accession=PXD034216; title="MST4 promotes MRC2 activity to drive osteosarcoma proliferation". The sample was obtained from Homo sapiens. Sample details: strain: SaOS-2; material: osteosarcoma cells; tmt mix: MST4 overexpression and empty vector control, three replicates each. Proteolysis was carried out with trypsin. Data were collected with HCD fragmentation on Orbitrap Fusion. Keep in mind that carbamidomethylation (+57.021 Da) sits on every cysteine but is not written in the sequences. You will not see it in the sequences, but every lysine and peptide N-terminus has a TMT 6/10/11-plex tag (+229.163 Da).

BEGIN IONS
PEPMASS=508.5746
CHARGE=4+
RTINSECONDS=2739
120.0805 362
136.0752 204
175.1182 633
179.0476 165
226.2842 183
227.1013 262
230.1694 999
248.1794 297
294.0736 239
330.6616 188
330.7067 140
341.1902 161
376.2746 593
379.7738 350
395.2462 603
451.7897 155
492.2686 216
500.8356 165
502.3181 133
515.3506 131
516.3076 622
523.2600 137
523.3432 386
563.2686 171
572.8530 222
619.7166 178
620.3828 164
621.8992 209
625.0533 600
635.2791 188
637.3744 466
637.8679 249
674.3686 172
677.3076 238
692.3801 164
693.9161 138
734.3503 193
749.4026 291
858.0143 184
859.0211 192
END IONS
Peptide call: KSDLEIELLKR
Chance of being right: 0.99
Other candidates: none in contention
Elemental formula: C83[13C]12H166N19[15N]3O25 | Precursor error: -0.7 ppm | Explained intensity: 43% | Observed mass: 2030.269 Da | Residues the ladder does not order: K1-D3, L9-K10
Peak assignments: whole tag (230.17), y1 (175.12), b5++ (516.31), b3++ (395.25), b7++ (637.37), y4++ (379.77), b6++ (572.85), y8++ (621.90), b10+++ (619.72), y6++ (500.84), b4++ (451.79), b8++ (693.92), y2-NH3 (515.35)